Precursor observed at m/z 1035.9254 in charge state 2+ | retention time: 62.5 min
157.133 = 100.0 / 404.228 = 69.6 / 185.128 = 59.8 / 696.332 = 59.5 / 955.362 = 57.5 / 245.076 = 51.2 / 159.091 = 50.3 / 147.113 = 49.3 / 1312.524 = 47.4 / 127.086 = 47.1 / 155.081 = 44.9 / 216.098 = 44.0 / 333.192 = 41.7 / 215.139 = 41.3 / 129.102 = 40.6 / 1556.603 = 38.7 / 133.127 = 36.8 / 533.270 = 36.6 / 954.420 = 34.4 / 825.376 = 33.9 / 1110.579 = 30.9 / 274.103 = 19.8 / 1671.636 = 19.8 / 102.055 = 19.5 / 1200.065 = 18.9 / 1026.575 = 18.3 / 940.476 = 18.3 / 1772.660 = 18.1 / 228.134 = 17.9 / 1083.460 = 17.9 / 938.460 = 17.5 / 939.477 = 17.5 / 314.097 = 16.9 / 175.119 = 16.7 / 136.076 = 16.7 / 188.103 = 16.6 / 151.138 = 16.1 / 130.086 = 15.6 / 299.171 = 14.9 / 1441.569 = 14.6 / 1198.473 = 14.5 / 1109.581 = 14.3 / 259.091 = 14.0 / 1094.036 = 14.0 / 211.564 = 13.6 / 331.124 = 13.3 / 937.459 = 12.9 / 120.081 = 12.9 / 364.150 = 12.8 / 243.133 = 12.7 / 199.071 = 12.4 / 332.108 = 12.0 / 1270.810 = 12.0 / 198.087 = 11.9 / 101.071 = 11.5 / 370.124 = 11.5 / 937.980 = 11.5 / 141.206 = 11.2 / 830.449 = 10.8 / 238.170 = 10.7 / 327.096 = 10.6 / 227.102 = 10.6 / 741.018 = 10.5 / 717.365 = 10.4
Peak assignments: y1+ +K (147.113) | y2+ +W (333.192) | y3+ +A (404.228) | y4+ +E (533.270) | y5+ +Y (696.332) | y6+ +E (825.376) | y7+ +E (954.420) | y8+ +E (1083.460) | y9+ +D (1198.473) | y10+ +N (1312.524) | y11+ +E (1441.569) | y12+ +D (1556.603) | y13+ +D (1671.636) | y14+ +T (1772.660) | b2+ +AL (185.128) | b3+ +N (299.171) | y1-H2O+ (129.102) | y1-NH3+ (130.086) | a2+ (157.133) | int. NT-CO (188.103) | int. NT-H2O (198.087) | int. NT (216.098) | int. LN (228.134) | int. DE (245.076) | int. EE (259.091) | int. TDD-H2O (314.097) | int. NTD (331.124) | int. TDD (332.108) | int. YEA (364.150) | immonium E (102.055) | immonium Y (136.076) | immonium W (159.091)
Call: ALNTDDENDEEEYEAWK - 0.99
Calculated monoisotopic mass: 2069.8338 Da | Precursor error: +1.2 ppm | Share of listed intensity explained: 62% | Backbone bonds with an ion: 15 of 16 | Protein's organism: Homo sapiens

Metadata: The origin of the sample is Homo sapiens. SILAC-labelled resting and IL-2-stimulated (5 min) T lymphocytes were mixed, nuclei isolated, proteins digested, phosphopeptides enriched with TiO2 beads and fractionated; LC-MS/MS on a Q Exactive. Experimental condition: material: T lymphocyte nuclei; extract: TiO2 phosphopeptide enrichment; silac mix: resting vs IL-2 stimulated 5 min. The data were collected using HCD fragmentation.